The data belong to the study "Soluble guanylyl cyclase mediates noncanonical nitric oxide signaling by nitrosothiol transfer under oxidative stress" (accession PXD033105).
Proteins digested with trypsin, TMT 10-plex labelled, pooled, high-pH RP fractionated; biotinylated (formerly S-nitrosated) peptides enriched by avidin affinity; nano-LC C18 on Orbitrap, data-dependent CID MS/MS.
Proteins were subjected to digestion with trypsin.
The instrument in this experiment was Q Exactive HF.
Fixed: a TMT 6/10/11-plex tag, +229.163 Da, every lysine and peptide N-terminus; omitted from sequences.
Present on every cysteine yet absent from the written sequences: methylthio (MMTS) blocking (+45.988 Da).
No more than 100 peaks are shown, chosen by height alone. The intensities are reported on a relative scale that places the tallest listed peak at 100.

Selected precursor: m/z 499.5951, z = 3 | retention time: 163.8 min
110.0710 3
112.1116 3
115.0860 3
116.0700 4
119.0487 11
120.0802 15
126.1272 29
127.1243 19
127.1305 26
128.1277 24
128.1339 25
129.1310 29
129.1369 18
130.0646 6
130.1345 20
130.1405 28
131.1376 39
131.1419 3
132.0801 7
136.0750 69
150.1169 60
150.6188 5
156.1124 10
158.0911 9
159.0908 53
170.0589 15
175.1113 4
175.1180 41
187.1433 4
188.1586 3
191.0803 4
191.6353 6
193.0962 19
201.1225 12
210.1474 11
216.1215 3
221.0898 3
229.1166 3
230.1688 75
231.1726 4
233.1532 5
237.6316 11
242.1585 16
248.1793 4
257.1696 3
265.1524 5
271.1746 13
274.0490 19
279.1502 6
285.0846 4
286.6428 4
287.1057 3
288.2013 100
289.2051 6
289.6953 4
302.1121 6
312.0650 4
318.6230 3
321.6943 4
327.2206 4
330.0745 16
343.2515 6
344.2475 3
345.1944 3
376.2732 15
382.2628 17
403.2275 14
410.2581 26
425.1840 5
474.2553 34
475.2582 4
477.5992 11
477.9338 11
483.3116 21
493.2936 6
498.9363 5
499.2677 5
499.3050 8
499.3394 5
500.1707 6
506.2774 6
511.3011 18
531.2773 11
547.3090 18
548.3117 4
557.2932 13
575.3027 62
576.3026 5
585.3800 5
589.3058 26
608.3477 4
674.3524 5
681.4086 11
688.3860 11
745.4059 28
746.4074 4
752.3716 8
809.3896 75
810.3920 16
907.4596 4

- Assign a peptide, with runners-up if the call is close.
  PM(ox)TLGYWDIR
How sure: 0.99

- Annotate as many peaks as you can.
  126.13 reporter, 127.12 reporter, 127.13 reporter, 128.13 reporter, 128.13 reporter, 129.13 reporter, 129.14 reporter, 130.13 reporter, 130.14 reporter, 131.14 reporter, 131.14 reporter, 136.08 imm. Y, 158.09 y1-NH3, 159.09 imm. W, 175.12 y1, 193.10 internal GY-CO, 201.12 internal DI-CO, 221.09 internal GY, 229.12 internal DI, 230.17 whole tag, 231.17 whole tag M+1, 271.17 y2-NH3, 286.64 y4-NH3(2+), 288.20 y2, 289.21 y2 M+1, 302.11 internal WD, 327.22 b1, 403.23 y3, 410.26 b2-CH4SO, 474.26 b2, 475.26 b2 M+1, 511.30 b3-CH4SO, 547.31 a3, 548.31 a3 M+1, 557.29 b3-H2O, 575.30 b3, 576.30 b3 M+1, 589.31 y4, 681.41 b5-CH4SO, 688.39 b4, 745.41 b5, 746.41 b5 M+1, 752.37 y5, 809.39 y6, 810.39 y6 M+1

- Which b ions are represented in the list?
  b1, b2, b3, b4 and b5.

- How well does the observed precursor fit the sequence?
  Referenced to the computed m/z of 499.5972, the error is -4.1 ppm.

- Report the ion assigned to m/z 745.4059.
  It is b5 at m/z 745.4059: the first 5 residues (PMTLG), charge 1+.

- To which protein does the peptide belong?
  Glutathione S-transferase Mu 4 (Gstm4, Q8R5I6, Mus musculus), residues 2 to 11; it is shared, with other genes numbering 8.